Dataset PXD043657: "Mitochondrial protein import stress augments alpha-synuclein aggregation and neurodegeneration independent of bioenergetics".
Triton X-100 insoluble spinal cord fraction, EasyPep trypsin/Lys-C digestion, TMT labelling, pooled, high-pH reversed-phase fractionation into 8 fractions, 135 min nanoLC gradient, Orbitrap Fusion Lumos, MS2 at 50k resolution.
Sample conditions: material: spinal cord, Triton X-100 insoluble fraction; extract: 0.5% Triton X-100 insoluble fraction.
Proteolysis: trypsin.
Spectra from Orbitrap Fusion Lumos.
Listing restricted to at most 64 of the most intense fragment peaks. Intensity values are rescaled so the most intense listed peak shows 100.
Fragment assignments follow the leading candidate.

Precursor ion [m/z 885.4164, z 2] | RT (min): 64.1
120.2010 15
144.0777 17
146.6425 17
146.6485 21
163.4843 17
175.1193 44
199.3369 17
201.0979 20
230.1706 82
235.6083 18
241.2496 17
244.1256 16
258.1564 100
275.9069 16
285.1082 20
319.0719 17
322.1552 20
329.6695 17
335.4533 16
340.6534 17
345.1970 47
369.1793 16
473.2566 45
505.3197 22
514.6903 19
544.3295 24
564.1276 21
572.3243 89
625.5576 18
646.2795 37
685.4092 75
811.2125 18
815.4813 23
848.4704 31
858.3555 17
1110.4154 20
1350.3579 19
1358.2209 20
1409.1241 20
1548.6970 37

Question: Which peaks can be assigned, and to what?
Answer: 175.1193 (y1 +R); 322.1552 (y2 +M[Oxidation]); 345.1970 (b1 +[TMT6plex]-D); 473.2566 (b2 +Q); 572.3243 (b3 +V); 685.4092 (b4 +I); 848.4704 (b5 +Y); 258.1564 (y2-CH4SO); 646.2795 (y6-CH4SO); 858.3555 (y8-CH4SO); 544.3295 (a3); 230.1706 (tag ion)

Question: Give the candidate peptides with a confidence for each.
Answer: [TMT6plex]-DQVIYPDSADDM[Oxidation]R (confidence 0.99)

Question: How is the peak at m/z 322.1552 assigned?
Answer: The ion y2 gives the peak at m/z 322.1552; it corresponds to the last 2 residues (MR), charge 1+.